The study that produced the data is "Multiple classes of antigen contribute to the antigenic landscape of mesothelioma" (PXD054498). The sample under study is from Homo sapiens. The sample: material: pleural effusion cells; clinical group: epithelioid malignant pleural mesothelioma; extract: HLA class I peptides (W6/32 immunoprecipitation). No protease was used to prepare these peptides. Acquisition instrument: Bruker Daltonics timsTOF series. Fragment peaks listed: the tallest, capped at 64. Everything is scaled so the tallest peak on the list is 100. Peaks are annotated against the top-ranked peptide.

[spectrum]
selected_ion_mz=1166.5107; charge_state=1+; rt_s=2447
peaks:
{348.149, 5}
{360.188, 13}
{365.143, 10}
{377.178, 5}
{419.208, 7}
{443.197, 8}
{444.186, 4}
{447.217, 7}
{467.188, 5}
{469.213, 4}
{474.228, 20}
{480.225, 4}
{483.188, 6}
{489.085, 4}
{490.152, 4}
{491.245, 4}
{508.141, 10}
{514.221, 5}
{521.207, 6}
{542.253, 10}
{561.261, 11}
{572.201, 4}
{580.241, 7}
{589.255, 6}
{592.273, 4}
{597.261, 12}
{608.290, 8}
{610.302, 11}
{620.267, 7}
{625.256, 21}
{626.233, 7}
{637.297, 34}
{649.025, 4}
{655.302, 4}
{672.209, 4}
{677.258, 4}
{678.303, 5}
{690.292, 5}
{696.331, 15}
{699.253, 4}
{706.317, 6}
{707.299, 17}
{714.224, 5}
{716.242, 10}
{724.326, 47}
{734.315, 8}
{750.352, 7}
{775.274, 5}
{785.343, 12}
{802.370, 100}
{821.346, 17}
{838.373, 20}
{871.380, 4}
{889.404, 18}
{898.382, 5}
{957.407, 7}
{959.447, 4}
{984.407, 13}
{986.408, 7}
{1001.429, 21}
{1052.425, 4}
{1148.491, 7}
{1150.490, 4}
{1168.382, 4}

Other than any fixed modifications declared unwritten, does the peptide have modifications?
No modification to report.

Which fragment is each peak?
542.253 [y_4+]; 802.370 [y_6+ +PY]; 889.404 [y_7+ +S]; 365.143 [b_3+ +NYS]; 625.256 [b_5+ +PY]; 724.326 [b_6+ +V]; 838.373 [b_7+ +N]; 1001.429 [b_8+ +Y]; 785.343 [y_6-NH3+]; 444.186 [b_4-H2O+]; 706.317 [b_6-H2O+]; 707.299 [b_6-NH3+]; 821.346 [b_7-NH3+]; 984.407 [b_8-NH3+]; 597.261 [a_5+]; 696.331 [a_6+]; 1148.491 [precursor-H2O+]; 348.149 [int YSP]; 360.188 [int PYV]; 377.178 [int YVN]; 447.217 [int SPYV]; 474.228 [int PYVN]; 637.297 [int PYVNY]

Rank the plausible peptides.
* NYSPYVNYF | 99%

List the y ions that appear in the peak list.
y4, y6 and y7.

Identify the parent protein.
Probable C-mannosyltransferase DPY19L4 (DPY19L4, Q7Z388), residues 693 to 701.